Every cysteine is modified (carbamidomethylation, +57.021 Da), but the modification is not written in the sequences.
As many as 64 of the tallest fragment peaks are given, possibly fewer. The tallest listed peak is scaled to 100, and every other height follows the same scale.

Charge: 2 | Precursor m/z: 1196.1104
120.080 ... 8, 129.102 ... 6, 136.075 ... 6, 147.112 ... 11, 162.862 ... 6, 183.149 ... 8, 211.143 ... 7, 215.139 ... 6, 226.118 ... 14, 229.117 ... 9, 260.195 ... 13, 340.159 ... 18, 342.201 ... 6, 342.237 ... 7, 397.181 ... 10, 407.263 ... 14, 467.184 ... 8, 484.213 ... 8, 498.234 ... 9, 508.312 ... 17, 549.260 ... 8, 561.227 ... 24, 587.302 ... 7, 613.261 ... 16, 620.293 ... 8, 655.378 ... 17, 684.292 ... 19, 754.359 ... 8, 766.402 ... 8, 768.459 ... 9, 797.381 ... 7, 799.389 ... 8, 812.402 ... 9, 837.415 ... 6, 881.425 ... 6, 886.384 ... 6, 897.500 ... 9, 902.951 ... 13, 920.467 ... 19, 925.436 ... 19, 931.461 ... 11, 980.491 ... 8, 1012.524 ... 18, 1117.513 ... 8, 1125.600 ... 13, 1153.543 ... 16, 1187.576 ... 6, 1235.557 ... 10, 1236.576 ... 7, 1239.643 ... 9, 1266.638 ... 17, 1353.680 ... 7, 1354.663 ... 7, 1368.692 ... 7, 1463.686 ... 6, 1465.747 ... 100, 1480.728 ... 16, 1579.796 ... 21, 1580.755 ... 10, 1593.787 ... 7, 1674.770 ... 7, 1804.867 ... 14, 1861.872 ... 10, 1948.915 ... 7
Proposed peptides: {"LDLTSGPQNPENIDELFTFLK": 0.99}
Modified residues: none
Chemical formula: C108H167N25O36
Theoretical neutral mass: 2390.2006 Da
Cleavages seen: 17 of 20
Residues the ladder does not order: L1-D2, T4-S5, P7-Q8
Fragment annotation: 1465.747 -> y_12; 1579.796 -> y_13; 340.159 -> internal PQN; 1012.524 -> y_8; 508.312 -> y_4; 655.378 -> y_5; 407.263 -> y_3; 226.118 -> internal PQ; 260.195 -> y_2; 902.951 -> y_15 2+; 1125.600 -> y_9; 931.461 -> y_16 2+; 147.112 -> y_1; 397.181 -> internal GPQN; 768.459 -> y_6; 1239.643 -> y_10; 812.402 -> b_8; 897.500 -> y_7; 229.117 -> b_2; 120.080 -> immonium F; 587.302 -> b_6; 1368.692 -> y_11; 129.102 -> y_1-H2O; 1187.576 -> prec-NH3 2+; 342.201 -> b_3; 215.139 -> internal LT

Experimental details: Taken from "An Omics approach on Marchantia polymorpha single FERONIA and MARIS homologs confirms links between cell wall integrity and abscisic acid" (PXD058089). The analysed material came from Marchantia polymorpha. Experimental condition: run type: fraction series; material: thallus with rhizoids; pooled conditions: Tak-1, Tak-2, Mpfer-1, Mpmri-1; extract: strong cation exchange fractionation; fraction: SCX fraction 5. Protease: trypsin. Tandem mass spectra were obtained on Q Exactive Plus by means of HCD fragmentation.